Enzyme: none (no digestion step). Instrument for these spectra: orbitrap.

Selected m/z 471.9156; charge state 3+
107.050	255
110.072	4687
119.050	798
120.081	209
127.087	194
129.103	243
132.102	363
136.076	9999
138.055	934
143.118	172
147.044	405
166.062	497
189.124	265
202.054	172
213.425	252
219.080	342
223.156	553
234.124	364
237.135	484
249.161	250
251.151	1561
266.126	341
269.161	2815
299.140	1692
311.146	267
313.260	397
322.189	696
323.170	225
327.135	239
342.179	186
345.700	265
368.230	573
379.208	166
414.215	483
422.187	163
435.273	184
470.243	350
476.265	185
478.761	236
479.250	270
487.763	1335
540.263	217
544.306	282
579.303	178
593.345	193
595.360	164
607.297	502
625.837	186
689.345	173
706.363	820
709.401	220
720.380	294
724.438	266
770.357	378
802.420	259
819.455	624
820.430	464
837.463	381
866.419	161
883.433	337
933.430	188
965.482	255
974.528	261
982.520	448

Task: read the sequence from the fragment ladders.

The precursor sits at m/z 471.9156 with charge 3+, so the neutral mass is 1412.725 Da.

Beginning at water plus a proton (19.018), read the y ions from the C-terminus:
y1 132.102: +113.084 = L/I
y2 269.161: +137.059 = H
y3 368.230: +99.069 = V
y5 595.360: +227.130 = tentatively A + R, or L/I + N, or Q + V, order unknown
y6 709.401: +114.041 = N
y7 837.463: +128.062 = Q
y8 974.528: +137.065 = H
Gap from the last y ion to MH+: 439.20 = a gap (residues unknown)

Take a proton (1.007) as the start and read the b series from the N-terminus:
b2 327.135: +326.128 = possibly Y + Y
b? 933.430: +606.295 = a gap (residues unknown)

Given the precursor mass, the b ion at 327.135 and the y ion at 974.528 break bonds that are 113.08 apart: L/I
Given the precursor mass, the b ion at 933.430 and the y ion at 595.360 break bonds that are 114.05 apart: N
Given the precursor mass, the b ion at 933.430 and the y ion at 368.230 break bonds that are 113.08 apart: L/I

Together the steps give <gap 326.128>LHQNNLVHL, with each open stretch written as its mass. I and L are not distinguished.

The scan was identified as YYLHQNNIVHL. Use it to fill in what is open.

The gap of 326.128 is YY, calculated 326.127.
The peptide's calculated mass is 1412.720 Da.

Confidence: 99%
Ions assigned: 132.102 -> y1+, 269.161 -> y2+, 368.230 -> y3+, 595.360 -> y5+, 709.401 -> y6+, 837.463 -> y7+, 974.528 -> y8+, 487.763 -> y8++, 544.306 -> y9++, 625.837 -> y10++, 327.135 -> b2+, 933.430 -> b7+, 251.151 -> y2-H2O+, 820.430 -> y7-NH3+, 479.250 -> y8-NH3++, 299.140 -> a2+, 237.135 -> int. VH, 266.126 -> int. HQ, 342.179 -> int. NNI, 379.208 -> int. LHQ, 414.215 -> int. YLH, 110.072 -> imm(H), 136.076 -> imm(Y)